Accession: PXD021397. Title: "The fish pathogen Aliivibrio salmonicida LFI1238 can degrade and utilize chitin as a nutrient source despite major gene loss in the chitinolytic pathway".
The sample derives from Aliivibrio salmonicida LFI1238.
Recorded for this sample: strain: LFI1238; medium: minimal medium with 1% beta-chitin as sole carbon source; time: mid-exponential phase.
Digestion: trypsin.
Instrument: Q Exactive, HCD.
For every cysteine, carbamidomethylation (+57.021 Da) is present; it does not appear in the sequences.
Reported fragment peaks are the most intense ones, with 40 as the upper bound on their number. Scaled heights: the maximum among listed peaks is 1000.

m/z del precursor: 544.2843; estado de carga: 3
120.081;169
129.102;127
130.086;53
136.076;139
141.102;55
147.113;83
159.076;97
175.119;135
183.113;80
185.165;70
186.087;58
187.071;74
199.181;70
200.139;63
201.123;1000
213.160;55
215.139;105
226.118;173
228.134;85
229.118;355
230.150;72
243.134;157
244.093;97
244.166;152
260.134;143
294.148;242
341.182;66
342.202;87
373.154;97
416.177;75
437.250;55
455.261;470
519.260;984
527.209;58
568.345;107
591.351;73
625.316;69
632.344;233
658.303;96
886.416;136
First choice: DIIETANEIIPQM[Oxidation]K [confident]
Modified residues: oxidation on M13
Molecular formula: C70H119N17O25S
Precursor mass error: +1.7 ppm
Share of listed intensity explained: 77%
Bond coverage: 7 of 13
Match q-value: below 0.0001
Protein: 2',3'-cyclic-nucleotide 2'-phosphodiesterase/3'-nucleotidase (cpdB, B6ELP1)
Residues: 213-226
Protein's organism: Aliivibrio salmonicida
Observed mass: 1629.831 Da
Assignments:
120.081;169 n/a
129.102;127 y1-H2O
130.086;53 y1-NH3
136.076;139 n/a
141.102;55 n/a
147.113;83 y1
159.076;97 n/a
175.119;135 n/a
183.113;80 n/a
185.165;70 n/a
186.087;58 int AN
187.071;74 n/a
199.181;70 n/a
200.139;63 n/a
201.123;1000 a2
213.160;55 n/a
215.139;105 int IE-CO
226.118;173 int PQ
228.134;85 y4-CH4SO(2+)
229.118;355 b2
230.150;72 y2-CH4SO
243.134;157 int IE
244.093;97 int NE
244.166;152 n/a
260.134;143 y4(2+)
294.148;242 y2
341.182;66 n/a
342.202;87 b3
373.154;97 int PQM[Oxidation]
416.177;75 int ETAN
437.250;55 n/a
455.261;470 y4-CH4SO
519.260;984 y4
527.209;58 n/a
568.345;107 y5-CH4SO
591.351;73 n/a
625.316;69 b6-H2O
632.344;233 y5
658.303;96 n/a
886.416;136 b8